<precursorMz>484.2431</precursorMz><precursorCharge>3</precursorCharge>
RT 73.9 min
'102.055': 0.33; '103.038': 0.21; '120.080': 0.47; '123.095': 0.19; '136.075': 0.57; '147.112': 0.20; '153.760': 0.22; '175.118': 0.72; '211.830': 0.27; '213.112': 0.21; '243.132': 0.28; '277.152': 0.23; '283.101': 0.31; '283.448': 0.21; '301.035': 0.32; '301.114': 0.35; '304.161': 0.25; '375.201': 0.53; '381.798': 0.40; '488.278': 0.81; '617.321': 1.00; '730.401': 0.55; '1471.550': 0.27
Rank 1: DGQAYSVLELAER (confidence 0.99)
Error: -1.7 ppm | Matched intensity: 64% | Observed mass: 1449.707 Da | Residues the ladder does not order: D1-Q3, A4-V7
Peak identities:
ion	m/z
y1 +R	175.118
y2 +E	304.161
y3 +A	375.201
y4 +L	488.278
y5 +E	617.321
y6 +L	730.401
b3 +DGQ	301.114
b3-H2O	283.101
int. LE	243.132
immonium E	102.055
immonium Y	136.075

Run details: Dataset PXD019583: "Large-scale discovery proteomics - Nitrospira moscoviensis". Sample origin: Nitrospira moscoviensis. Recorded for this sample: run type: fraction series; strain: M-1; genome: NZ_CP011801.1; material: cells; medium: NOB mineral salts medium with nitrite; setting: membrane bioreactor, steady state; extract: soluble protein fraction, high pH reversed-phase fractionated; fraction: high pH fraction 3. Protein digestion was performed with trypsin. The mass spectrometer was Q Exactive.